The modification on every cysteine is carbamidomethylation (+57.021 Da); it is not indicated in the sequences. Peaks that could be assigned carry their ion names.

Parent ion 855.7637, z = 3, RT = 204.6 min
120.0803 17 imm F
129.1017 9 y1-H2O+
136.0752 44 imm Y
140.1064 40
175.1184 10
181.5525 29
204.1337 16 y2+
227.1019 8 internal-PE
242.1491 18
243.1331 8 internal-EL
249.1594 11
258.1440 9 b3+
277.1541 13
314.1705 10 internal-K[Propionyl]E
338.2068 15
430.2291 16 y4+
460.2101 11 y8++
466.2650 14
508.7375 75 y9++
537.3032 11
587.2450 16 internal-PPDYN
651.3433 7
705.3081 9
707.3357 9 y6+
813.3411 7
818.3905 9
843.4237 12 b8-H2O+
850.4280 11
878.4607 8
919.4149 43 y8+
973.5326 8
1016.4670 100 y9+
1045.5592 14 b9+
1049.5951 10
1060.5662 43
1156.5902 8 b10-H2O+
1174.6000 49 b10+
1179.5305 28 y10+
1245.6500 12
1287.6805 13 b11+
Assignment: LGSLVDEFK[Propionyl]ELVYPPDYNPEGK
Chance of being right: 40%
Other contenders: something unlisted (confidence 60%)
Neutral mass: 2564.269 Da

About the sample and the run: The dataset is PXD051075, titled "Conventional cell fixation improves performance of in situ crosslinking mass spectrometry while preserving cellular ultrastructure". Species in the dataset: Escherichia coli and Homo sapiens. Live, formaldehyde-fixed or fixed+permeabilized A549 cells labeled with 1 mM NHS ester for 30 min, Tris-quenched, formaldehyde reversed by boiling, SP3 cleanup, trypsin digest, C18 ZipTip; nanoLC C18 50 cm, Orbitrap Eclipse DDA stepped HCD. Recorded for this sample: strain: A549; material: cells; treatment: 4% formaldehyde fixation; dose: 1 mM labeling reagent; time: 30 min labeling; medium: Ham's F-12K with 10% FBS. Proteins were subjected to digestion with trypsin. The peptide ions were fragmented by HCD; the mass spectrometer was Orbitrap Eclipse.